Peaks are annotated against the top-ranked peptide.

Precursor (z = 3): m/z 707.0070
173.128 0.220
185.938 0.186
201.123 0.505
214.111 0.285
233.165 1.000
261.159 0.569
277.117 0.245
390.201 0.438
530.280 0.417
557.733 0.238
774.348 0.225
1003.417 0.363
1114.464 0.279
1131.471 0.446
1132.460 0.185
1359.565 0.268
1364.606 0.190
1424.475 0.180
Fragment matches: 530.280 y4, 774.348 y6, 1003.417 y8, 1131.471 y9, 261.159 b2, 390.201 b3, 557.733 y9-NH3^2, 233.165 a2, 173.128 int SL-CO, 201.123 int SL, 277.117 int FE
Proposed peptides: {"IFEVSLADLQNDEDHAFR": "fairly high, 90%"}
Mods: none
Elemental formula: C93H139N25O32
Error: -1.2 ppm
Intensity explained: 75%
Backbone bonds with an ion: 6 of 17
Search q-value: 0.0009
Organism: Aspergillus brasiliensis
Measured neutral mass: 2117.999 Da
Order not fixed by the main ion series: I1-F2, V4-L9, N11-D12, E13-D14, H15-R18

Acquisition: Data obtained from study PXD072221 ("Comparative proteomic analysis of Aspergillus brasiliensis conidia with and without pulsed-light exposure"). Source organism: Aspergillus brasiliensis CBS 101740. Proteins briefly migrated in SDS-PAGE, excised as a single band, cysteines alkylated, trypsin digested; label-free LC-MS/MS on a Q Exactive HF. Sample details: strain: CBS 101740; material: conidia; treatment: pulsed light; dose: 1.24 J/cm2. The enzyme used for digestion was trypsin. Acquired on Q Exactive HF.